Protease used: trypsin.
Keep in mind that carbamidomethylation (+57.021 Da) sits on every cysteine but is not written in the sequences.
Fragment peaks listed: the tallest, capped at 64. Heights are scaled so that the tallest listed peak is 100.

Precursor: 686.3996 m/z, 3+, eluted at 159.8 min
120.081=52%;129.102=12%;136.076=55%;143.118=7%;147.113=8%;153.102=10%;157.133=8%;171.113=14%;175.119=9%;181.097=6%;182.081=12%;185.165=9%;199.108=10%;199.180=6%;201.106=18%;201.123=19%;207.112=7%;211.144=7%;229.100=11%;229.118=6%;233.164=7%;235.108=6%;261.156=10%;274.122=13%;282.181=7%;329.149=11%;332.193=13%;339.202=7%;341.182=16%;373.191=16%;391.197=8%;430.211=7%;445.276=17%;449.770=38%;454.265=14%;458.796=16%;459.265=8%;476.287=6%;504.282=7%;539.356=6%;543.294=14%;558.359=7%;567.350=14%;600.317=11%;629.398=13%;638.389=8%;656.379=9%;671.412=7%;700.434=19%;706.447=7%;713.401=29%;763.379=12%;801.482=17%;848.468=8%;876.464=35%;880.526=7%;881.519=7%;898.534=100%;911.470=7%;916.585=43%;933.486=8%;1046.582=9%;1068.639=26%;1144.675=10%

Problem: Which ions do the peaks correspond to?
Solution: 147.113 y1 +K | 261.156 y2 +N | 332.193 y3 +A | 445.276 y4 +L | 558.359 y5 +L | 629.398 y6 +A | 700.434 y7 +A | 801.482 y8 +T | 898.534 y9 +P | 449.770 y9 2+ | 1068.639 y11 +GL | 274.122 b2 +IC | 373.191 b3 +V | 543.294 b5 +IG | 656.379 b6 +L | 713.401 b7 +G | 876.464 b8 +Y | 129.102 y1-H2O | 880.526 y9-H2O | 848.468 a8 | 143.118 internal-IG-CO | 171.113 internal-IG | 181.097 internal-PT-H2O | 199.108 internal-PT | 211.144 internal-LP | 341.182 internal-PTAA | 391.197 internal-GLGY | 430.211 internal-CVIG | 454.265 internal-PTAAL | 567.350 internal-PTAALL | 136.076 imm(Y)

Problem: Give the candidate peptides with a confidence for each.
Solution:
- ICVIGLGYIGLPTAALLANK	very strong, 99%

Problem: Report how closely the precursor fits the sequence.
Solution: Against the calculated m/z of 686.3991, the error is +0.7 ppm.